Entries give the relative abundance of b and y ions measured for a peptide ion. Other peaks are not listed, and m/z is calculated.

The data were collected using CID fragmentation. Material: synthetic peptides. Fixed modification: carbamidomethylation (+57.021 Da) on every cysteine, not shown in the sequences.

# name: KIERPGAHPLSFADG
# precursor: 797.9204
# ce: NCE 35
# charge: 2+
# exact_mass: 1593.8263
   Product m/z            I %     Annotation
       262.103              1            y3+
       371.229              2            b3+
       409.172              2            y4+
       422.203              1           y8++
       445.254              3           b8++
       486.233              5          y10++
       496.204              4            y5+
       527.330             10            b4+
       550.322              6          b10++
       593.838              9          b11++
       609.288              4            y6+
       624.383              1            b5+
       667.372             10          b12++
       677.331              3          y13++
       681.404              5            b6+
       702.891             25          b13++
       706.341             31            y7+
       733.873             11          y14++
       752.441              9            b7+
       760.404            100          b14++
       843.400              3            y8+
       889.500             48            b8+
       914.437              1            y9+
       971.458              1           y10+
       986.553              1            b9+
      1068.511              7           y11+
      1099.637             10           b10+
      1186.669              1           b11+
      1224.612              6           y12+
      1333.738              1           b12+
      1353.655              1           y13+
      1466.739              1           y14+

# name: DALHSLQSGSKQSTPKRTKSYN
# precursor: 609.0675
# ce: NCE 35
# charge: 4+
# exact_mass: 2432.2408
   Product m/z            I %     Annotation
       187.071              6            b2+
       219.111              1           b4++
       256.129              1           y4++
       256.805              1          y6+++
       296.124              3            y2+
       299.503              1          y7+++
       300.155              4            b3+
       319.169              1           b6++
       331.854              1          y8+++
       375.528              1         b11+++
       383.156              3            y3+
       383.198              3           b7++
       394.547              1         y10+++
       418.214              1         b12+++
       426.714              2           b8++
       437.214             15            b4+
       437.233             15         y11+++
       447.225              1         b13+++
       448.751              1           y7++
       455.225              3           b9++
       479.932              7         y12+++
       480.907              3         b14+++
       497.277             11           y8++
       498.741              3          b10++
       511.251              2            y4+
       513.258              3         b15+++
       524.246             10            b5+
       547.801              7           y9++
       555.957              6         b16+++
       562.788             75          b11++
       591.317             33          y10++
       612.299              1            y5+
       637.330             25            b6+
       637.341             25         y17+++
       641.673              3         b18+++
       655.347             32          y11++
       666.352            100         y18+++
       670.334              4          b13++
       684.371              9         b19+++
       712.038             59         y19+++
       719.394             12          y12++
       749.733             12         y20+++
       762.910             10          y13++
       765.389              7            b7+
       767.736             20         b21+++
       768.400             13            y6+
       769.384             16          b15++
       773.412              4         y21+++
       791.421             18          y14++
       833.431              4          b16++
       834.937             33          y15++
       852.421              3            b8+
       896.495              1            y7+
       898.966             10          y16++
       909.442              2            b9+
       911.482              1          b17++
       955.508              8          y17++
       993.548              4            y8+
       996.474              4           b10+
       999.024              6          y18++
      1067.554              1          y19++
      1069.569              1          b20++
      1094.595              1            y9+
      1124.569              2           b11+
      1181.627              1           y10+
      1252.628              1           b12+
      1309.686              1           y11+
      1437.781              1           y12+
      1524.813              1           y13+

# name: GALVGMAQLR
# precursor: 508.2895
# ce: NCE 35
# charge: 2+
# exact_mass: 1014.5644
   Product m/z            I %     Annotation
       175.119              3            y1+
       242.150             25            b3+
       288.203             10            y2+
       338.184              1           y6++
       341.218             36            b4+
       387.718              8           y7++
       398.240             10            b5+
       416.262             14            y3+
       444.260             20           y8++
       479.779              1           y9++
       487.299             20            y4+
       529.280             12            b6+
       600.317             10            b7+
       618.339             17            y5+
       675.361            100            y6+
       728.376              9            b8+
       774.429             23            y7+
       841.460              8            b9+
       887.513              1            y8+

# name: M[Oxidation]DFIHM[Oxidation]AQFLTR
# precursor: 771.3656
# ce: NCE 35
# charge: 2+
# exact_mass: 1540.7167
   Product m/z            I %     Annotation
       263.070             14            b2+
       276.167             10            y2+
       368.211              1           y6++
       389.251             10            y3+
       404.162              1           b6++
       410.138             50            b3+
       439.680              4           b7++
       510.258             41           y8++
       523.222             11            b4+
       536.319             26            y4+
       566.800             13           y9++
       577.244              4           b9++
       640.334             87          y10++
       660.281             32            b5+
       664.378             29            y5+
       684.310              9          b11++
       697.848             13          y11++
       735.415             61            y6+
       807.316             15            b6+
       878.354             13            b7+
       882.450             58            y7+
      1006.412             11            b8+
      1019.509            100            y8+
      1132.593             20            y9+
      1153.480             11            b9+
      1266.565             13           b10+
      1279.662              2           y10+
      1367.612              8           b11+
      1394.688              7           y11+